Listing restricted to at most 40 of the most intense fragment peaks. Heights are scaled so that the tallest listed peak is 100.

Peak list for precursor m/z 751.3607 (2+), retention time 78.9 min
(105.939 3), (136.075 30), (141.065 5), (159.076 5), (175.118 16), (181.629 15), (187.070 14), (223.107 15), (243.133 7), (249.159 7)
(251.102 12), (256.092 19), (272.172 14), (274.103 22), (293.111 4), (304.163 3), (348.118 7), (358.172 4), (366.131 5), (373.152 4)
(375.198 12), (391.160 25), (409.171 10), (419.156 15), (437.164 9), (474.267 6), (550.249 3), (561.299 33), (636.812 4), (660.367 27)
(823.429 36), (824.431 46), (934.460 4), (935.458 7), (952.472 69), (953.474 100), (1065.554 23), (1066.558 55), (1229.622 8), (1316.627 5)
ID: ADSYIEYVSVAER [almost certain, 99%]
Modified residues: none; Cleavages seen: 11 of 12; From protein: DEAD-box ATP-dependent RNA helicase 35 (RH35, Q9LU46); Measured neutral mass: 1500.707 Da; Termini: one end was not made by the enzyme; Residues the ladder does not order: A1-D2
What each peak is: {"y(1)+": 175.12, "y(2)+": 304.16, "y(3)+": 375.20, "y(4)+": 474.27, "y(5)+": 561.30, "y(6)+": 660.37, "y(7)+": 823.43, "y(8)+": 952.47, "y(9)+": 1065.55, "b(2)+": 187.07, "b(3)+": 274.10, "b(4)+": 437.16, "b(5)+": 550.25, "y(3)-NH3+": 358.17, "y(8)-H2O+": 934.46, "b(3)-H2O+": 256.09, "b(4)-H2O+": 419.16, "a(2)+": 159.08, "a(4)+": 409.17, "internal-SY-CO": 223.11, "internal-IE": 243.13, "internal-SY": 251.10, "internal-EY": 293.11, "internal-DSY-H2O": 348.12, "internal-DSY": 366.13, "immonium Y": 136.08}

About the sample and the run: The sample derives from Arabidopsis thaliana. The sample: genotype: DCS2 overexpression (YFP tag); treatment: immunoprecipitation bait DCS2 (YFP tag). Proteolytic enzyme: trypsin. Fragmentation was carried out by HCD, with Orbitrap Fusion as the instrument.